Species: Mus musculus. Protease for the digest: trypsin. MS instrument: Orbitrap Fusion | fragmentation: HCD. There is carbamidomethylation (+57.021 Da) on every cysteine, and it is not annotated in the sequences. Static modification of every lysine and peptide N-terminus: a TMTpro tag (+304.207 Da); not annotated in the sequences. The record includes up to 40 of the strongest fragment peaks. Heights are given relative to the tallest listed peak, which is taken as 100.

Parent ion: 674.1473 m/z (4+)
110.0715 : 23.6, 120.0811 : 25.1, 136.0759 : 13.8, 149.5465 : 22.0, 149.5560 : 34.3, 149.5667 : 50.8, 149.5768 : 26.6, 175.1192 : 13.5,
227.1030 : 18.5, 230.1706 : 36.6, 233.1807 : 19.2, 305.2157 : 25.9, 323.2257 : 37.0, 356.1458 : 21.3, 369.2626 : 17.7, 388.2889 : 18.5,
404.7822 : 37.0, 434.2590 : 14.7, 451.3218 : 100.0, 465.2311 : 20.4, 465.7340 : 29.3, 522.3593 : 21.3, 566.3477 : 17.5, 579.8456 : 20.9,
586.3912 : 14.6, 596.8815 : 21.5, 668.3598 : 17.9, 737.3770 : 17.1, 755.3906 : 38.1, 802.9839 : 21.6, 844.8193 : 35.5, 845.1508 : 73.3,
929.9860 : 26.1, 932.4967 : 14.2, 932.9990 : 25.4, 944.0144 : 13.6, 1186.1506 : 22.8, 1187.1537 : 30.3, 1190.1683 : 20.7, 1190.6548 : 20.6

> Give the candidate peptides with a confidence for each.
KAPSSLIDDCKDK (very high, 99%)

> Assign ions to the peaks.
y1 = 451.3218, y2 = 566.3477, y4^2 = 579.8456, b1^2 = 369.2626, b2^2 = 404.7822, b6^2 = 596.8815, cleaved tag = 305.2157

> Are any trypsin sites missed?
2 in total, after K1 and K11.

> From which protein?
TBC1 domain family member 4 (Tbc1d4, Q8BYJ6), residues 216 to 228.

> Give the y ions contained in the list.
y1, y2 and y4.